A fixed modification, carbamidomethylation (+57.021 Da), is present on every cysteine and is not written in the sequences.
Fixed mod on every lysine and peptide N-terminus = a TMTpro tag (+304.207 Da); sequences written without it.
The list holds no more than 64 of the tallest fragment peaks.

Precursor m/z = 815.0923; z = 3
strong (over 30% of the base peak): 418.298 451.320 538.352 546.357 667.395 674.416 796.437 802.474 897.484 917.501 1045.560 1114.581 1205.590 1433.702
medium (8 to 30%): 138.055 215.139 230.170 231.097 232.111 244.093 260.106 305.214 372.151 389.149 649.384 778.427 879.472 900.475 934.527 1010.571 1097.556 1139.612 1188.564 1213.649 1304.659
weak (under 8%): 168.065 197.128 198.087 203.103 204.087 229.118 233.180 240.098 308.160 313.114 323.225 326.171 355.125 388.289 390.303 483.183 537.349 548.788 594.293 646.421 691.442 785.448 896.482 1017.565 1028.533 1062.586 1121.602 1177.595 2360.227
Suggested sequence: IQQQDQCVEITEESK
Est. probability: 0.99
Modified residues: only the fixed ones; Molecular formula: C90[13C]14H173N23[15N]4O37S; Calculated mass: 2442.2557 Da; Bonds covered: 14 of 14; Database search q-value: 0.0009; Neutral mass: 2442.255 Da; Order not shown by the fragments: none
Explained peaks:
int. IT-H2O 197.128
int. TE-CO 203.103
int. IT 215.139
int. VE 229.118
int. TE 231.097
int. CV-CO 232.111
int. QD 244.093
int. CV 260.106
intact tag 305.214
int. QQD 372.151
int. CVE 389.149
a1+ 390.303
b1+ 418.298
y1+ 451.320
y2+ 538.352
b2+ 546.357
a3+ 646.421
y3-H2O+ 649.384
y3+ 667.395
b3+ 674.416
y4-H2O+ 778.427
b4-NH3+ 785.448
y4+ 796.437
b4+ 802.474
y5-H2O+ 879.472
y5+ 897.484
b5-NH3+ 900.475
b5+ 917.501
y6+ 1010.571
a6+ 1017.565
b6-NH3+ 1028.533
b6+ 1045.560
y7-H2O+ 1121.602
y7+ 1139.612
a7+ 1177.595
b7-NH3+ 1188.564
b7+ 1205.590
b8+ 1304.659
b9+ 1433.702

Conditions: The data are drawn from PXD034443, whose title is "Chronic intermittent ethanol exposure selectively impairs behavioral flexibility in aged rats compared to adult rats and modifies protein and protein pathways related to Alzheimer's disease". The sample was prepared from Rattus norvegicus. Recorded for this sample: material: hippocampus; time: aged (70 weeks old at start); tmt mix: ethanol gavage and water gavage rats; fraction: 14. The protein sample was treated with trypsin for digestion. Measured on Q Exactive HF.